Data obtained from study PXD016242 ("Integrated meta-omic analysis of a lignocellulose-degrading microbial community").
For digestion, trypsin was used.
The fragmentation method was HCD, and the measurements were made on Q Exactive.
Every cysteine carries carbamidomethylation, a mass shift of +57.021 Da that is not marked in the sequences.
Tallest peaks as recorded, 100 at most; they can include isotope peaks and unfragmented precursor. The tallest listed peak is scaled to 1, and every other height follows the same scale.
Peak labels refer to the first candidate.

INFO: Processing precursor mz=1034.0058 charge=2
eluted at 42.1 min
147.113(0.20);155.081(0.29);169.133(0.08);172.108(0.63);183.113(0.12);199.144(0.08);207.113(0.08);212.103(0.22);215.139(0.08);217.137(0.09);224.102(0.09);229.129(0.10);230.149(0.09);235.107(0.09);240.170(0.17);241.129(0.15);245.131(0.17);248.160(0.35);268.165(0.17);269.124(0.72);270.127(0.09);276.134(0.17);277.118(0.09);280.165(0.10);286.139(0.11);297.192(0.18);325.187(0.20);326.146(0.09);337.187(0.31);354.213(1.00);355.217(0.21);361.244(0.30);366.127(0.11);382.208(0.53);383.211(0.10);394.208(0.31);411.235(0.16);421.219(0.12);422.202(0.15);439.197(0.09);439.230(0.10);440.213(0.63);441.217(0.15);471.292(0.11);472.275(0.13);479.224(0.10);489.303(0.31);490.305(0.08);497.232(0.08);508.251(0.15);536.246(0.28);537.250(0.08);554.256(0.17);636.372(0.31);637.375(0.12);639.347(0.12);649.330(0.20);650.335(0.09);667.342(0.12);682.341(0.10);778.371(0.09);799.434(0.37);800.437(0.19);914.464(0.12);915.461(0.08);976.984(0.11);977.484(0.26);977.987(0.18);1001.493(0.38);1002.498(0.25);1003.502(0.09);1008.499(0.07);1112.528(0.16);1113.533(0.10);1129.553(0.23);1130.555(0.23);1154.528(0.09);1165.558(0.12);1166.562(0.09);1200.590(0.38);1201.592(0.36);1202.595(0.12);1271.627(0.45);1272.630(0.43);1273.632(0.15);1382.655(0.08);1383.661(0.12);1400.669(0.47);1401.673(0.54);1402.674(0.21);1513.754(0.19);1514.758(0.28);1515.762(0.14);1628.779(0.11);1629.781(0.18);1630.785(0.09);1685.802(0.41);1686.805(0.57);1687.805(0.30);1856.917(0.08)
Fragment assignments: 147.113 = y1 +K, 248.160 = y2 +T, 361.244 = y3 +L, 489.303 = y4 +Q, 636.372 = y5 +F, 799.434 = y6 +Y, 914.464 = y7 +D, 1001.493 = y8 +S, 1129.553 = y9 +Q, 1200.590 = y10 +A, 1271.627 = y11 +A, 1400.669 = y12 +Q(+0.98), 1513.754 = y13 +I, 1628.779 = y14 +D, 1685.802 = y15 +G, 976.984 = y18^2 +PGL, 212.103 = b3 +GGP, 269.124 = b4 +G, 382.208 = b5 +L, 439.230 = b6 +G, 554.256 = b7 +D, 667.342 = b8 +I, 230.149 = y2-18, 471.292 = y4-18, 472.275 = y4-17, 1112.528 = y9-17, 1382.655 = y12-18, 421.219 = b6-18, 536.246 = b7-18, 649.330 = b8-18, 778.371 = b9-18, 241.129 = a4, 354.213 = a5, 411.235 = a6, 639.347 = a8, 155.081 = GP internal, 215.139 = LT internal, 268.165 = PGL internal, 276.134 = FQ internal, 286.139 = LGD internal, 325.187 = GPGL internal, 366.127 = SDY internal, 439.197 = YFQ internal, 440.213 = PGLGD internal, 270.127 = b4 iso1, 355.217 = a5 iso1, 383.211 = b5 iso1, 441.217 = PGLGD internal iso1, 490.305 = y4 iso1, 537.250 = b7-18 iso1, 637.375 = y5 iso1, 650.335 = b8-18 iso1, 800.437 = y6 iso1, 915.461 = y7 iso1, 977.484 = y18^2 iso1, 977.987 = y18^2 iso2, 1002.498 = y8 iso1, 1003.502 = y8 iso2, 1113.533 = y9-17 iso1, 1130.555 = y9 iso1, 1201.592 = y10 iso1, 1202.595 = y10 iso2, 1272.630 = y11 iso1, 1273.632 = y11 iso2, 1383.661 = y12-18 iso1, 1401.673 = y12 iso1, 1402.674 = y12 iso2, 1514.758 = y13 iso1, 1515.762 = y13 iso2, 1629.781 = y14 iso1, 1630.785 = y14 iso2, 1686.805 = y15 iso1, 1687.805 = y15 iso2
Top hit: GGPGLGDIQ(+0.98)AAQSDYFQLTK [almost certain, 99%]
Mods: deamidation on Q9
Calculated mass: 2065.9956 Da
Intensity explained: 82%
Backbone bonds with an ion: 18 of 19
Organism: Coprothermobacter proteolyticus
Residues the ladder does not order: none